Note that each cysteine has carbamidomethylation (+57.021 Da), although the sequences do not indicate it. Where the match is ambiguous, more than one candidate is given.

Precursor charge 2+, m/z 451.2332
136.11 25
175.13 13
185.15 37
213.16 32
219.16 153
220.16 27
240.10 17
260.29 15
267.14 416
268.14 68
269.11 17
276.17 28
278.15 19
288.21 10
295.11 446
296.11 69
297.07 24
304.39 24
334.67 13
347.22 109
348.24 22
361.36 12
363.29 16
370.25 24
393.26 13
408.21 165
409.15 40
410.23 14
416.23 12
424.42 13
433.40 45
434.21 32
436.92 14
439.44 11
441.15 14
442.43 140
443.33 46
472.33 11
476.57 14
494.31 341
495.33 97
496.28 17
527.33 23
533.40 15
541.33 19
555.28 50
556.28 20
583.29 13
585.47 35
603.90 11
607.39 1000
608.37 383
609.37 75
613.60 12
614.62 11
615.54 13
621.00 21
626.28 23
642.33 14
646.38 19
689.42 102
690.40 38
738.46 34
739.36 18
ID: YMLFATR
Reliability: 99%
Chemical formula: C42H64N10O10S
Theoretical neutral mass: 900.4528 Da
Error: -1.0 ppm
Backbone bonds with an ion: 5 of 6
Protein's organism: Chlamydomonas reinhardtii
Observed mass: 900.452 Da
Residues the ladder does not order: T6-R7
Peaks accounted for: 267.14 = a2+; 276.17 = y2+; 295.11 = b2+; 304.39 = y5++; 347.22 = y3+; 408.21 = b3+; 409.15 = b3+ M+1; 442.43 = precursor-H2O++; 494.31 = y4+; 495.33 = y4+ M+1; 527.33 = a4+; 555.28 = b4+; 556.28 = b4+ M+1; 607.39 = y5+; 608.37 = y5+ M+1; 626.28 = b5+; 738.46 = y6+; 739.36 = y6+ M+1

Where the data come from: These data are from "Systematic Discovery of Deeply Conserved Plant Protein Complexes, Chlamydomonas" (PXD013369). This sample is of Chlamydomonas reinhardtii origin. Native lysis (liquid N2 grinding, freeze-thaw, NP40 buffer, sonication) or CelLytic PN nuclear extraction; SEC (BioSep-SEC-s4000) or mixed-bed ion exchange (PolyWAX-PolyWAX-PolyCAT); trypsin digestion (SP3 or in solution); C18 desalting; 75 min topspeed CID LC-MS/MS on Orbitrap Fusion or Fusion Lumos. The enzyme used for digestion was trypsin. Expect fragment mass errors of up to 0.5 m/z.